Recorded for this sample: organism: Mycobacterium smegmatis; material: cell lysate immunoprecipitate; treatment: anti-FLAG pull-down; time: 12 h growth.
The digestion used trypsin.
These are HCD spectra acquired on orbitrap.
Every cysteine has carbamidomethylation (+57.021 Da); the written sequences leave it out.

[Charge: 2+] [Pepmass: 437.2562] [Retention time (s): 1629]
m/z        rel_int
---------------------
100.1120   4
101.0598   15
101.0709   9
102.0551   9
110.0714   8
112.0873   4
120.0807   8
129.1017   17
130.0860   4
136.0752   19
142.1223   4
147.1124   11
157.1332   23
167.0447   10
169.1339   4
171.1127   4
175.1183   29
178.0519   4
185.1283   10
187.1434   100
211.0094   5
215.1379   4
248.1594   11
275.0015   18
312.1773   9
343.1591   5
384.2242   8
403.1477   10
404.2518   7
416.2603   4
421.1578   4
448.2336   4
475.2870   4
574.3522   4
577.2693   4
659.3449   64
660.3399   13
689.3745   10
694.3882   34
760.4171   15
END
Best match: IADVAGVTK - 99%
Precursor error: +1.3 ppm | Intensity explained: 22% | Bonds covered: 7 of 8
Fragment assignments:
y1 +K 147.11
y2 +T 248.16
y4 +GV 404.25
y5 +A 475.29
y6 +V 574.35
y7 +D 689.37
y8 +A 760.42
b2 +IA 185.13
y1-H2O 129.10
y1-NH3 130.09
a2 157.13